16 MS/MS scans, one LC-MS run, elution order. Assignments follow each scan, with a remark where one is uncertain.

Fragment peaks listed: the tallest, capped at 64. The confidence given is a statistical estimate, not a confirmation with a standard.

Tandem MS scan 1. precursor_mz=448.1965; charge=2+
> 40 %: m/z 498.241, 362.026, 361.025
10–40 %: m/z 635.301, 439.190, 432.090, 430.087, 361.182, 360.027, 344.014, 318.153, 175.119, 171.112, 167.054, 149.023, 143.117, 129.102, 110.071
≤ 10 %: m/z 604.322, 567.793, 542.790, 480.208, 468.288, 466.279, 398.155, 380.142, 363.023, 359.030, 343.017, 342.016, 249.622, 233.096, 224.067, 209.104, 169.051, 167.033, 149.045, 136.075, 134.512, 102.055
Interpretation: EMHHADR - 95%
Theoretical neutral mass: 894.3766 Da; Termini: one end was not made by the enzyme; Residues whose order the peaks leave open: E1-M2, A5-D6
What each peak is:
mz,ion
175.119,y1
361.182,y3
498.241,y4
249.622,y4++
635.301,y5
318.153,y5++
380.142,b3-H2O
102.055,a1
233.096,a2
439.190,precursor-H2O++
110.071,imm(H)

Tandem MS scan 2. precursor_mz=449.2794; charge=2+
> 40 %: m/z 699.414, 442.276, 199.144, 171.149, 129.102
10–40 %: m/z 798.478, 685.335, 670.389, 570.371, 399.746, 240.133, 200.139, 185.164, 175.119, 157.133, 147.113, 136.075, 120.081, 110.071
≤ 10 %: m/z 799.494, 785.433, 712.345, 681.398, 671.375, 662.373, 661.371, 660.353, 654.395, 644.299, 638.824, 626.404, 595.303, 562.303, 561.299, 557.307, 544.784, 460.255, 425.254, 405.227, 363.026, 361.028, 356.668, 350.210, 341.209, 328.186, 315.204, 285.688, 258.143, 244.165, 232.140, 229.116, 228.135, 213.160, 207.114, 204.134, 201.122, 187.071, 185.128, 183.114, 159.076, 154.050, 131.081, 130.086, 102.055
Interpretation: VVEKPIGR - 99%
Theoretical neutral mass: 896.5444 Da; Termini: one end was not made by the enzyme; Residues whose order the peaks leave open: P5-I6
What each peak is:
mz,ion
175.119,y1
232.140,y2
442.276,y4
570.371,y5
285.688,y5++
699.414,y6
350.210,y6++
798.478,y7
399.746,y7++
199.144,b2
328.186,b3
425.254,y4-NH3
681.398,y6-H2O
341.209,y6-H2O++
171.149,a2
201.122,VE-CO internal
229.116,VE internal
240.133,EK-H2O internal
258.143,EK internal
102.055,imm(E)

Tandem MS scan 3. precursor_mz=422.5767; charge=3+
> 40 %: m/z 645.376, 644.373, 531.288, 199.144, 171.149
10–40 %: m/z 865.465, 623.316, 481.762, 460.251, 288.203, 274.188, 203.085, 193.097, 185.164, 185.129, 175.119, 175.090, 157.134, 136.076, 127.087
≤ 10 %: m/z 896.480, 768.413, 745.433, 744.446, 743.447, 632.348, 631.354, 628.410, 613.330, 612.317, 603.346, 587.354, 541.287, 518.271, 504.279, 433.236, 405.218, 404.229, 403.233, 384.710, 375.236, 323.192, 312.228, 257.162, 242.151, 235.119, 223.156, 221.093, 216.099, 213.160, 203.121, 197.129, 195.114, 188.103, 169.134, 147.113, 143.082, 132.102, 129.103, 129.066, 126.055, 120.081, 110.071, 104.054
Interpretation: IAALGGGIATQHR selected as M+1 - 50%; KTKYLTENLR - 20%; other - 30%
Another sequence also explains some of the peaks.
What each peak is (best match):
mz,ion
175.119,y1
541.287,y4
612.317,y5
896.480,y9
185.129,b2
157.134,a2
110.071,imm(H)

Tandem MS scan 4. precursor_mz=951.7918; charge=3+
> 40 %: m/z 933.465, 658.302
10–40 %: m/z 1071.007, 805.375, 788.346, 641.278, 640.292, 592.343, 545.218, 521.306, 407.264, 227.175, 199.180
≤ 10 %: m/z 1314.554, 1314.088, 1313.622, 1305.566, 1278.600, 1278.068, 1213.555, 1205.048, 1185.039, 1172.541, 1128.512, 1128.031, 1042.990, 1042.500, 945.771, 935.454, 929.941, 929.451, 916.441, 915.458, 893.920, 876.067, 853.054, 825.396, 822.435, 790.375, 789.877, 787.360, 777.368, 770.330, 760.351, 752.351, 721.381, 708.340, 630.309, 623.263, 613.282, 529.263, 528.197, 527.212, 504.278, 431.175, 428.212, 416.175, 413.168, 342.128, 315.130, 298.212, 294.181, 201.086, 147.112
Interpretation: LLAEGNNGPEAHAYSRPAEVEGEATNR selected as M+1 - 98%
Theoretical neutral mass: 2851.3485 Da; Residues whose order the peaks leave open: P9-E10, S15-R16, P17-R27
What each peak is:
mz,ion
1172.541,y11
708.340,y13++
789.877,y14++
825.396,y15++
893.920,y16++
929.451,y17++
1042.500,y19++
1071.007,y20++
1128.031,y21++
1185.039,y22++
1213.555,y23++
1278.068,y24++
1313.622,y25++
876.067,y25+++
227.175,b2
298.212,b3
1205.048,y23-NH3++
752.351,b8-NH3
916.441,b18-NH3++
199.180,a2
945.771,precursor-NH3+++
416.175,EATN internal
790.375,y14++ 13C

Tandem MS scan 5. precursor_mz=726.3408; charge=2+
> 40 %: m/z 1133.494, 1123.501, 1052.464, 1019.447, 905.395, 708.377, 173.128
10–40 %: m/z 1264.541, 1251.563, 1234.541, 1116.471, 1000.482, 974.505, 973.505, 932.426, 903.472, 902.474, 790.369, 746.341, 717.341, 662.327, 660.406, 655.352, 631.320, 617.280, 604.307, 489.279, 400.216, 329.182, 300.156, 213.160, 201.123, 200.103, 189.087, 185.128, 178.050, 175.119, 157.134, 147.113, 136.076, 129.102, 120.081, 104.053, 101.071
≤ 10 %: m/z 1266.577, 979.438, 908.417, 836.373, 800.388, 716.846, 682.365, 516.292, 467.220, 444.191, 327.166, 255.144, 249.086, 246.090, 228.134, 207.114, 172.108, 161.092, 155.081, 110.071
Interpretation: TVQAFN[+0.9840]GEDAAATR - 99%
Theoretical neutral mass: 1450.6688 Da; Residues whose order the peaks leave open: T1-V2, G7-E8, A10-T13
What each peak is:
mz,ion
175.119,y1
489.279,y5
604.307,y6
790.369,y8
905.395,y9
1052.464,y10
1123.501,y11
1251.563,y12
201.123,b2
329.182,b3
400.216,b4
1234.541,y12-NH3
617.280,y12-H2O++
173.128,a2
717.341,precursor-H2O++
172.108,QA-CO internal
200.103,QA internal
228.134,VQ internal
101.071,imm(Q)
120.081,imm(F)

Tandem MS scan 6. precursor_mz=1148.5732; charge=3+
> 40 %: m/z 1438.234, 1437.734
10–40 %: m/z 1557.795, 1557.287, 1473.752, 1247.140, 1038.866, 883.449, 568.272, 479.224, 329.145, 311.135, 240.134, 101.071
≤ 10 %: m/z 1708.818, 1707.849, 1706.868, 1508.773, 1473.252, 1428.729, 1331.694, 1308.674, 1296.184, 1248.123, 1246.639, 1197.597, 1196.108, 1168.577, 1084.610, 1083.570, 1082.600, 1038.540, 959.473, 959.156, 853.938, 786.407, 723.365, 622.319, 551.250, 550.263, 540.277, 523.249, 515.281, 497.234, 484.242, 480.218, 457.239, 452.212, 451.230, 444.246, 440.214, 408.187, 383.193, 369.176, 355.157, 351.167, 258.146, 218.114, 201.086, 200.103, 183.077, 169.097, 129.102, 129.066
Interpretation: EAQPAAPDAVTPTAESAKPEATPEAKPAAEAPAEK selected as M+2 - 90%
Theoretical neutral mass: 3440.6947 Da; Residues whose order the peaks leave open: E1-A2, P7-D8, P12-K18, P19-T22, P23-E24, A25-K26, A28-E30, P32-K35
What each peak is:
mz,ion
444.246,y4
515.281,y5
258.146,y5++
786.407,y8
883.449,y9
1082.600,y11
1308.674,y13
1706.868,y17
853.938,y17++
1196.108,y24++
1246.639,y25++
1296.184,y26++
1331.694,y27++
1437.734,y29++
1473.252,y30++
1508.773,y31++
1557.287,y32++
201.086,b2
329.145,b3
497.234,b5
568.272,b6
129.102,y1-H2O
1428.729,y29-H2O++
183.077,b2-H2O
311.135,b3-H2O
408.187,b4-H2O
479.224,b5-H2O
480.218,b5-NH3
550.263,b6-H2O
551.250,b6-NH3
540.277,a6
169.097,PA internal
200.103,AQ internal
240.134,PAA internal
369.176,PAAE internal
383.193,PDAV internal
440.214,PAAEA internal
484.242,PDAVT internal
101.071,imm(Q)
1247.140,y25++ 13C
1438.234,y29++ 13C
1473.752,y30++ 13C
1557.795,y32++ 13C

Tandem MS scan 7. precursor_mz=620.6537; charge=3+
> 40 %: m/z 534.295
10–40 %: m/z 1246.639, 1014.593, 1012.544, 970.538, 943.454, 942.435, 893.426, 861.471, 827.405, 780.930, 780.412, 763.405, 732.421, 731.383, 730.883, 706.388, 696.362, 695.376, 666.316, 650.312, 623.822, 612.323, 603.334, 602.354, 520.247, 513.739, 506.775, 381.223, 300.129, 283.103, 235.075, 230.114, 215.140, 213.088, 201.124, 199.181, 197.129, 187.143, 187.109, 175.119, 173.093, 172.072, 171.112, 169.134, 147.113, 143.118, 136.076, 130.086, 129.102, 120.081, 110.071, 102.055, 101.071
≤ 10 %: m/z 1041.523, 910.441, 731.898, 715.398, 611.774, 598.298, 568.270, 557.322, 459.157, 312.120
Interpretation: NGQVTLDGNVESELKQK selected as M+1 - 90%
Theoretical neutral mass: 1857.9432 Da; Residues whose order the peaks leave open: N1-G2, T5-L6, D7-V10, S12-Q16
What each peak is:
mz,ion
147.113,y1
732.421,y6
861.471,y7
1246.639,y11
623.822,y11++
730.883,y13++
780.412,y14++
172.072,b2
300.129,b3
129.102,y1-H2O
130.086,y1-NH3
715.398,y6-NH3
283.103,b3-NH3
101.071,imm(Q)
102.055,imm(E)
731.383,y13++ 13C

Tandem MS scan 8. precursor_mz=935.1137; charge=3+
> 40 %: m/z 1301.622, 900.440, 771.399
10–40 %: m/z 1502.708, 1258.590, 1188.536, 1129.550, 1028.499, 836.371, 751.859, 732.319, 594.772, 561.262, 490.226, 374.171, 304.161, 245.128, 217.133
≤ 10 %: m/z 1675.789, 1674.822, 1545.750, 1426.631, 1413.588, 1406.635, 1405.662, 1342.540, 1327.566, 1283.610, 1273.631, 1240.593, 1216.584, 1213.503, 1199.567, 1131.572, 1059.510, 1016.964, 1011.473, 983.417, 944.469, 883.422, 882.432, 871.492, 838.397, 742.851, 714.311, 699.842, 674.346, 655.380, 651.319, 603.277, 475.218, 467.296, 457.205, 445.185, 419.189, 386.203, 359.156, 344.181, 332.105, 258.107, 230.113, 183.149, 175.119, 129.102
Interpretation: AK[+14.0157]GPVSTSSDDELPFETQEPIAADER - 80%; other - 20%
What each peak is:
mz,ion
175.119,y1
304.161,y2
419.189,y3
490.226,y4
561.262,y5
674.346,y6
771.399,y7
386.203,y7++
900.440,y8
1028.499,y9
1129.550,y10
1258.590,y11
1405.662,y12
1502.708,y13
751.859,y13++
467.296,b5
655.380,b7
944.469,b10
1188.536,b12
594.772,b12++
1301.622,b13
651.319,b13++
699.842,b14++
1545.750,b15
1016.964,b19++
882.432,y8-H2O
883.422,y8-NH3
1011.473,y9-NH3
742.851,y13-H2O++
1283.610,b13-H2O
1273.631,a13
217.133,PF-CO internal
230.113,TQ internal
245.128,PF internal
258.107,QE internal
359.156,ETQ internal
374.171,PFE internal
475.218,PFET internal
603.277,PFETQ internal
732.319,PFETQE internal

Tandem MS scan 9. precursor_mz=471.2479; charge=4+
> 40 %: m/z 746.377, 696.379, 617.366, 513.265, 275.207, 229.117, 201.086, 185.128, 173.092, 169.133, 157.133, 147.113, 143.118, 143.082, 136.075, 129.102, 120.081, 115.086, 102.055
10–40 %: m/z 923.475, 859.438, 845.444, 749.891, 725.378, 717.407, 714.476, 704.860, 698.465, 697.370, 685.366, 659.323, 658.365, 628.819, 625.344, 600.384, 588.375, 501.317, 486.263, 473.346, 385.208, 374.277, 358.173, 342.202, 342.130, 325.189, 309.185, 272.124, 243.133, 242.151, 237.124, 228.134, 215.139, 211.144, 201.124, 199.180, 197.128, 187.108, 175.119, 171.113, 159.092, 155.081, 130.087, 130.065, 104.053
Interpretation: LAAEAGLSDLSLEDVVKK + an aluminium ion in place of three protons (+23.958 Da) (site open) - 90%
What each peak is:
mz,ion
147.113,y1
275.207,y2
374.277,y3
473.346,y4
588.375,y5
628.819,y11++
685.366,y12++
185.128,b2
385.208,b4
513.265,b6
129.102,y1-H2O
130.087,y1-NH3
704.860,y13-H2O++
923.475,b10-H2O
859.438,b17-H2O++
157.133,a2
242.151,AGL internal
272.124,AAE internal
102.055,imm(E)

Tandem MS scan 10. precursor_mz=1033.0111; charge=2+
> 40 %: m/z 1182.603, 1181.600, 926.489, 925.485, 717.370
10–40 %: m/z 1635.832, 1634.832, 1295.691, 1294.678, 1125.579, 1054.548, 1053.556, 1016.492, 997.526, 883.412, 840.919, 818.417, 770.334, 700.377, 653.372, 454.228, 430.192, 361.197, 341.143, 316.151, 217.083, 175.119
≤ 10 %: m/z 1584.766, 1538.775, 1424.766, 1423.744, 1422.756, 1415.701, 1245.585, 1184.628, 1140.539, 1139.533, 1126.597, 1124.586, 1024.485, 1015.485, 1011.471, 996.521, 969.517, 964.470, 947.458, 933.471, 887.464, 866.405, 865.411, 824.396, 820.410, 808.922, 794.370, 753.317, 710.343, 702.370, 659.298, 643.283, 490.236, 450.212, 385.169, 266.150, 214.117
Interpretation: TDVNPDQIGAGAPQPLEWR selected as M+1 - 99%
Theoretical neutral mass: 2063.0072 Da; Residues whose order the peaks leave open: T1-D2, P5-D6, P13-Q14, P15-L16
What each peak is:
mz,ion
175.119,y1
361.197,y2
490.236,y3
700.377,y5
925.485,y7
996.521,y8
1053.556,y9
1124.586,y10
1181.600,y11
1294.678,y12
1422.756,y13
1634.832,y15
217.083,b2
316.151,b3
430.192,b4
770.334,b7
883.412,b8
1011.471,b10
1139.533,b12
808.922,y15-H2O++
753.317,b7-NH3
865.411,b8-H2O
866.405,b8-NH3
341.143,PDQ internal
454.228,PDQI internal
926.489,y7 13C
997.526,y8 13C
1140.539,b12 13C
1182.603,y11 13C
1295.691,y12 13C
1635.832,y15 13C

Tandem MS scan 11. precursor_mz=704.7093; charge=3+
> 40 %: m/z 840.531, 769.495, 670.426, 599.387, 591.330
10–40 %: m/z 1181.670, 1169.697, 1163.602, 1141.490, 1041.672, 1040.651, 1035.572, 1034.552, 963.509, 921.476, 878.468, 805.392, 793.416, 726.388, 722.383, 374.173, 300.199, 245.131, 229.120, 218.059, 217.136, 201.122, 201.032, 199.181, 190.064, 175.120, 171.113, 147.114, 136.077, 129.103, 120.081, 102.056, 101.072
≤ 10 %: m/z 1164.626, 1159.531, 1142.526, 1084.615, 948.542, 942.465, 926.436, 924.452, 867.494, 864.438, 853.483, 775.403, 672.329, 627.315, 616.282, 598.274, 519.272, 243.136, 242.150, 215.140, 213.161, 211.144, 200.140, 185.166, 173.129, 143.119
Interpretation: GC[+57.0215]PTTVNNVESIAVAPTILR - 90%
Theoretical neutral mass: 2111.1045 Da; Termini: one end was not made by the enzyme; Residues whose order the peaks leave open: G1-C2, P3-V6, N7-V9, S11-I12, P16-L19
What each peak is:
mz,ion
175.120,y1
599.387,y5
300.199,y5++
670.426,y6
769.495,y7
840.531,y8
1040.651,y10
1169.697,y11
218.059,b2
616.282,b6
598.274,b6-H2O
1141.490,b11-H2O
190.064,a2
143.119,AV-CO internal
171.113,AV internal
173.129,TV-CO internal
201.122,TV internal
215.140,TI internal
229.120,VE internal
242.150,AVA internal
627.315,PTTVNN internal
102.056,imm(E)

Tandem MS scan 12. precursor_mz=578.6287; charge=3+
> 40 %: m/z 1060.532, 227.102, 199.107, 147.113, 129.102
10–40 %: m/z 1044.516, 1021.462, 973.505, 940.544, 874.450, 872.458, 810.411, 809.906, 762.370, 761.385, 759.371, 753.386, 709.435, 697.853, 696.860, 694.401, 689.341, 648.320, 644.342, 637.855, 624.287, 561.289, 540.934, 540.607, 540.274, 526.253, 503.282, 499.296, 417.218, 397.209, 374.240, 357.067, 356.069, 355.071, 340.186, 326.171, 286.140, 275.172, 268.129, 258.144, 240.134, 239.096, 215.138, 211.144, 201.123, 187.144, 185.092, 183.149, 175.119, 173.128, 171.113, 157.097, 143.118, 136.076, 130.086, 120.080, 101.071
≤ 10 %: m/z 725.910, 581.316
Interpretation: none found

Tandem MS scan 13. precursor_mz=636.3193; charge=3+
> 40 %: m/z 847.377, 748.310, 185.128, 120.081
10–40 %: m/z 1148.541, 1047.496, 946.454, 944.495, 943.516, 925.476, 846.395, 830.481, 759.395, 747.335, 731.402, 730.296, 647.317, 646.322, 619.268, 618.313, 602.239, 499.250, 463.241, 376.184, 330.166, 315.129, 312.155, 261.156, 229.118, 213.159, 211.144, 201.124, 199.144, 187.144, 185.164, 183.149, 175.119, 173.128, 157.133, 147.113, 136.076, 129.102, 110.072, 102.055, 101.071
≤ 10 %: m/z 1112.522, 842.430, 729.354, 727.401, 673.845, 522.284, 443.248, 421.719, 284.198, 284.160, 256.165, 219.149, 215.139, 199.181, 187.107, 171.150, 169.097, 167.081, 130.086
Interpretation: LAAQDFLTTVVEQDN[+0.9840]NK - 95%; LAAQDFLTTVVEQDNN[+0.9840]K - 5%
Positional isomers that this scan does not fully resolve.
Theoretical neutral mass: 1905.9320 Da; Residues whose order the peaks leave open: L1-A2, Q4-D5, Q13-D14
What each peak is (best match):
mz,ion
147.113,y1
261.156,y2
376.184,y3
619.268,y5
748.310,y6
847.377,y7
946.454,y8
1047.496,y9
1148.541,y10
185.128,b2
256.165,b3
499.250,b5
646.322,b6
759.395,b7
129.102,y1-H2O
130.086,y1-NH3
602.239,y5-NH3
730.296,y6-H2O
157.133,a2
171.150,VV-CO internal
173.128,TV-CO internal
187.144,LT-CO internal
199.144,VV internal
201.124,TV internal
215.139,LT internal
229.118,VE internal
315.129,AQD internal
101.071,imm(Q)
102.055,imm(E)
120.081,imm(F)

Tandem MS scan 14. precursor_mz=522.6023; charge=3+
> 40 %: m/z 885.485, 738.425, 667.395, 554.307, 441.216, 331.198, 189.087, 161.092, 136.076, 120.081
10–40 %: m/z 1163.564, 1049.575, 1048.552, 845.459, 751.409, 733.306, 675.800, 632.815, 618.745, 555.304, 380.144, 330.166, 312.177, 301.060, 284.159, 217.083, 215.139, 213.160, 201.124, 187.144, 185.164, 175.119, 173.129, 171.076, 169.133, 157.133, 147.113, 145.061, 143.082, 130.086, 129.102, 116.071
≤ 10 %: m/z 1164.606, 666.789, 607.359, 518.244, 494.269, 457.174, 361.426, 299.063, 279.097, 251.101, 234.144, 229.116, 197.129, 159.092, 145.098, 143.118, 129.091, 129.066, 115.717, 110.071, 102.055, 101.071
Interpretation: TSLTDYFALIEHR - 99%
Theoretical neutral mass: 1564.7886 Da; Termini: one end was not made by the enzyme; Residues whose order the peaks leave open: T1-S2
What each peak is:
mz,ion
175.119,y1
312.177,y2
441.216,y3
554.307,y4
667.395,y5
738.425,y6
885.485,y7
1048.552,y8
1163.564,y9
632.815,y10++
189.087,b2
518.244,b5
171.076,b2-H2O
284.159,b3-H2O
161.092,a2
173.129,SL-CO internal
187.144,LT-CO internal
197.129,LT-H2O internal
201.124,SL internal
215.139,LT internal
217.083,TD internal
251.101,DY-CO internal
279.097,DY internal
330.166,LTD internal
380.144,TDY internal
102.055,imm(E)
110.071,imm(H)
120.081,imm(F)
136.076,imm(Y)

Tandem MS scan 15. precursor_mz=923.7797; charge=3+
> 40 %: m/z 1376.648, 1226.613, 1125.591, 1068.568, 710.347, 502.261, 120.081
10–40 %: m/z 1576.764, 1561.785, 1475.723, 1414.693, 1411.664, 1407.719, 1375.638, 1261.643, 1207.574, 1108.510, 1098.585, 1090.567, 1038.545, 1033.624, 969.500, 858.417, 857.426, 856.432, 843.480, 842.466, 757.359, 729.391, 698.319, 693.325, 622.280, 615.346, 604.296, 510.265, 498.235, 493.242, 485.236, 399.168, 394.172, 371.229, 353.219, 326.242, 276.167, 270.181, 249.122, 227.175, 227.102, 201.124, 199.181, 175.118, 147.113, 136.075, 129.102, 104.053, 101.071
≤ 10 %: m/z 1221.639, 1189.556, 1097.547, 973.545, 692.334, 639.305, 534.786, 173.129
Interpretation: QGPGAVEAPWDVFGMTGPELNLPETR selected as M+1 - 99%
Theoretical neutral mass: 2767.3276 Da; Residues whose order the peaks leave open: Q1-V6, P9-D11, M15-T16, P18-E19, P23-E24
What each peak is:
mz,ion
175.118,y1
276.167,y2
502.261,y4
615.346,y5
729.391,y6
842.466,y7
1068.568,y9
534.786,y9++
1125.591,y10
1414.693,y13
1561.785,y14
510.265,b6
639.305,b7
710.347,b8
1108.510,b11
1207.574,b12
1411.664,b14
485.236,y4-NH3
394.172,b5-NH3
493.242,b6-NH3
622.280,b7-NH3
692.334,b8-H2O
693.325,b8-NH3
1189.556,b12-H2O
101.071,a1
227.102,PE internal
399.168,PWD internal
498.235,PWDV internal
104.053,imm(M)
120.081,imm(F)

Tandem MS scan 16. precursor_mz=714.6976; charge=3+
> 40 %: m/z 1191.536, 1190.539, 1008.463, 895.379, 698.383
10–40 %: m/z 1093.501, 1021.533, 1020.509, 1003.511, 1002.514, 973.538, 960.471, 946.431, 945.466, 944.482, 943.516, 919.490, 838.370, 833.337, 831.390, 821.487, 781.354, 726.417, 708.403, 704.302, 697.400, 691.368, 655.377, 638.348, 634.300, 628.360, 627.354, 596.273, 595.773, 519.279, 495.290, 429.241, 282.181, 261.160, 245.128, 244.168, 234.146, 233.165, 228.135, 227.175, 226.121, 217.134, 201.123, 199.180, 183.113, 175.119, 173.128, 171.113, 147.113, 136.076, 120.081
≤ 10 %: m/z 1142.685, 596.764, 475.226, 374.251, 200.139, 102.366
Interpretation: VTVVEYLDTILGGM[+15.9949]DGEVSK selected as M+1 - 99%
Theoretical neutral mass: 2140.0610 Da; Residues whose order the peaks leave open: V1-T2, V3-Y6, L7-D8, G16-V18
What each peak is:
mz,ion
147.113,y1
234.146,y2
519.279,y5
634.300,y6
781.354,y7
838.370,y8
895.379,y9
1008.463,y10
201.123,b2
691.368,b6
919.490,b8
1020.509,b9
831.390,y9-CH4SO
183.113,b2-H2O
282.181,b3-H2O
1002.514,b9-H2O
173.128,a2
228.135,LGG internal
136.076,imm(Y)
1003.511,b9-H2O 13C

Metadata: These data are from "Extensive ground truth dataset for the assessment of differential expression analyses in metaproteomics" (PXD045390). The proteins underwent trypsin digestion. Spectra were acquired by HCD fragmentation; the instrument was Orbitrap Exploris 480.